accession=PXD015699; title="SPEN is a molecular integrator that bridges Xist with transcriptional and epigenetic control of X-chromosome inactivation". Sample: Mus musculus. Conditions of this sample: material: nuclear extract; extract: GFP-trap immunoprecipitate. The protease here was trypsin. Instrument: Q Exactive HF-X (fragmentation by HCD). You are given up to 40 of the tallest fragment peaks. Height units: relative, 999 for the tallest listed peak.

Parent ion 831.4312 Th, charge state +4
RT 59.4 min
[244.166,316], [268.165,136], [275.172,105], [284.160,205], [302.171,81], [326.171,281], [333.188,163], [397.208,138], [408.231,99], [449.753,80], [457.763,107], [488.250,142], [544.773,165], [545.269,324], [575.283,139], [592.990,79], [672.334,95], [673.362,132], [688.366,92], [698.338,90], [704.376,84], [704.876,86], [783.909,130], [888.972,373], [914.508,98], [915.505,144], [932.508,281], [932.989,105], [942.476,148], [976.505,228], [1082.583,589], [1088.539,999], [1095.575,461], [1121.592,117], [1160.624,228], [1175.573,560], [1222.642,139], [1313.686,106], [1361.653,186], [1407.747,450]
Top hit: APVETAQ[+0.9840]PAHPSPVSVSMKPDLPSPLSSQAAPK
Chance of being right: 0.85
Alternative assignments: n/a
Modifications: deamidation on Q7 | Chemical formula: C146H236N38O48S | Calculated mass: 3321.6915 Da | Backbone bonds with an ion: 10 of 32 | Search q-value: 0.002 | Taxon: Mus musculus | Precursor neutral mass: 3321.696 Da | Residues whose order the peaks leave open: A1-V3, A6-Q7, P8-H10, P11-K19, P20-L22, P23-S24, P25-L26, S27-A31, P32-K33
Peak assignments:
[244.166,316] = y2, [268.165,136] = b3, [275.172,105] = ?, [284.160,205] = int(SPV), [302.171,81] = ?, [326.171,281] = int(PVE), [333.188,163] = ?, [397.208,138] = b4, [408.231,99] = ?, [449.753,80] = y9²⁺, [457.763,107] = ?, [488.250,142] = ?, [544.773,165] = ?, [545.269,324] = ?, [575.283,139] = ?, [592.990,79] = ?, [672.334,95] = ?, [673.362,132] = ?, [688.366,92] = y7, [698.338,90] = b7, [704.376,84] = y14²⁺, [704.876,86] = y14²⁺ isotope, [783.909,130] = ?, [888.972,373] = ?, [914.508,98] = ?, [915.505,144] = ?, [932.508,281] = ?, [932.989,105] = ?, [942.476,148] = y28³⁺, [976.505,228] = ?, [1082.583,589] = y11, [1088.539,999] = ?, [1095.575,461] = ?, [1121.592,117] = ?, [1160.624,228] = y23²⁺, [1175.573,560] = ?, [1222.642,139] = ?, [1313.686,106] = ?, [1361.653,186] = ?, [1407.747,450] = y14